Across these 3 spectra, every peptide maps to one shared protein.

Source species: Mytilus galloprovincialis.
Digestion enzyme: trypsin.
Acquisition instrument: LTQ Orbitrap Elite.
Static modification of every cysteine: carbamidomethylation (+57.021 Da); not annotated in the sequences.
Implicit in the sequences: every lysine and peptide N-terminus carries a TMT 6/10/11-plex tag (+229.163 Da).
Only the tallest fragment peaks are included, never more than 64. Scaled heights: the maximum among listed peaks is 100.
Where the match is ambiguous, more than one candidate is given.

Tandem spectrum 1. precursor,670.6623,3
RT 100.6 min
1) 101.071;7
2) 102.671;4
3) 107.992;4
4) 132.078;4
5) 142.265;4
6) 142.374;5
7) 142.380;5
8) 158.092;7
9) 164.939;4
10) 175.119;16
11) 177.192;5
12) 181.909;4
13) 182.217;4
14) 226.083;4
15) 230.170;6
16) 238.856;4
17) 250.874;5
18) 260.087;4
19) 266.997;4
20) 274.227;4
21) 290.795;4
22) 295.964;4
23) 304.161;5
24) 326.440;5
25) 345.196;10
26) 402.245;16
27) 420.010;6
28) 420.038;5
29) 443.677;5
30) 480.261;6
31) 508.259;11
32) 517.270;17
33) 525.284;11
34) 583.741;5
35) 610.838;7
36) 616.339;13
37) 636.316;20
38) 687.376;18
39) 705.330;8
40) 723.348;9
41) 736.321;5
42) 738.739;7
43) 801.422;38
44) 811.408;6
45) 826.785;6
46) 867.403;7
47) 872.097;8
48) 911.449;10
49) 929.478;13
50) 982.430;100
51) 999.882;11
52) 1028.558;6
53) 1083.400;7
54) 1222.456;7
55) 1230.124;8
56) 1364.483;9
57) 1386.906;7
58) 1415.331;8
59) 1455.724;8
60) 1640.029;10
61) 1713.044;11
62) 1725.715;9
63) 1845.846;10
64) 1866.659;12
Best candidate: DYQSSGDVQNAVDQVR
ID confidence: 0.99
Other candidates: n/a
Ions assigned:
b7: 982.43
y7: 801.42
b3: 636.32
y6: 687.38
y4: 517.27
y1: 175.12
y3: 402.25
y8: 929.48
y5: 616.34
b2: 508.26
b1: 345.20
b4: 723.35
imm Q: 101.07
b6: 867.40
y1-NH3: 158.09
cleaved tag: 230.17
a2: 480.26
internal SGD: 260.09

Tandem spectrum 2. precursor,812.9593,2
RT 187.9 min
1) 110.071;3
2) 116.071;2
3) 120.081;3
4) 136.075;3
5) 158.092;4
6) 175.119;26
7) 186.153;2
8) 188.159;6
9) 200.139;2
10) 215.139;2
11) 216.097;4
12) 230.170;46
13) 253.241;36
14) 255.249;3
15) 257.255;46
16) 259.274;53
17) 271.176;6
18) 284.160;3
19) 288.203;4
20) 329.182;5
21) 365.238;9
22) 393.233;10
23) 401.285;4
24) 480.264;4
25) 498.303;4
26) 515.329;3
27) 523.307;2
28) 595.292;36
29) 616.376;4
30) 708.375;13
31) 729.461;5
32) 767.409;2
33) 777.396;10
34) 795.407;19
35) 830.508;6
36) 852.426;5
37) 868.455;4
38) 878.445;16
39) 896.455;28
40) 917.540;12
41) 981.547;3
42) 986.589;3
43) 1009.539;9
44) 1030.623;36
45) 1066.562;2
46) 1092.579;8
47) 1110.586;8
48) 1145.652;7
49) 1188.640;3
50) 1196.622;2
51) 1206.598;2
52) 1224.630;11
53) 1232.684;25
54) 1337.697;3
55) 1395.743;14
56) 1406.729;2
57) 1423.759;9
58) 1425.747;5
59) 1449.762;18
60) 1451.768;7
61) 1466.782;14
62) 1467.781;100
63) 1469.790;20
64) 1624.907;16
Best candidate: YSDLSTLTNLLR
ID confidence: 0.99
Other candidates: n/a
Ions assigned:
cleaved tag: 230.17
y9: 1030.62
b3: 595.29
b6: 896.46
y1: 175.12
y11: 1232.68
b5: 795.41
parent: 1624.91
b6-H2O: 878.45
b4: 708.38
y8: 917.54
b9: 1224.63
b5-H2O: 777.40
b1: 393.23
b7: 1009.54
y6 2+: 365.24
b8-H2O: 1092.58
b8: 1110.59
y10: 1145.65
y7: 830.51
y2-NH3: 271.18
internal LTN: 329.18
y6: 729.46
y4-NH3: 498.30
y5: 616.38
y3: 401.29
a6: 868.46
y2: 288.20
b2: 480.26
internal TN: 216.10
y1-NH3: 158.09
y4: 515.33
a7: 981.55
imm Y: 136.08
a5: 767.41
internal TL: 215.14

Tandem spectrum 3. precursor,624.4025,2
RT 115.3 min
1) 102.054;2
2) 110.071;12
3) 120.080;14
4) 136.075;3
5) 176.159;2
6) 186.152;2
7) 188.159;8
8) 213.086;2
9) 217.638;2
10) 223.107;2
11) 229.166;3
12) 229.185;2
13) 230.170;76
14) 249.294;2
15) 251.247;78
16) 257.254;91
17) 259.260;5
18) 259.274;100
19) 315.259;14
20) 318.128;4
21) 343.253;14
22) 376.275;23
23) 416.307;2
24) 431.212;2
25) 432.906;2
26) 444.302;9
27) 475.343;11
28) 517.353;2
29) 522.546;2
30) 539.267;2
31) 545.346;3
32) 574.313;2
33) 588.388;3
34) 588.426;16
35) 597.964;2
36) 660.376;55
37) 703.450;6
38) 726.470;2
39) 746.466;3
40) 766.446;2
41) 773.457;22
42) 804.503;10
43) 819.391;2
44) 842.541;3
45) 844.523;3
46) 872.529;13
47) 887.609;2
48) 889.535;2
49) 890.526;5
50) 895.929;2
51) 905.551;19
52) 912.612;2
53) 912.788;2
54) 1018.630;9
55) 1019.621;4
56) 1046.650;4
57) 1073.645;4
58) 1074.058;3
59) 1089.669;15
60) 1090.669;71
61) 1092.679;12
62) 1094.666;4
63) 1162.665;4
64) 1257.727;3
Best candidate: LTTDLVK
ID confidence: 0.99
Other candidates: n/a
Ions assigned:
cleaved tag: 230.17
b4: 660.38
y1: 376.28
b5: 773.46
y6: 905.55
y3: 588.43
a1: 315.26
b1: 343.25
b6: 872.53
y2: 475.34
y5: 804.50
b2: 444.30
y4: 703.45
internal TTD: 318.13
b3: 545.35
internal TTDL: 431.21
a2: 416.31
a3: 517.35

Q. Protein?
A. Collagen, type VI, alpha (MGAL_10B022863, A0A8B6H779).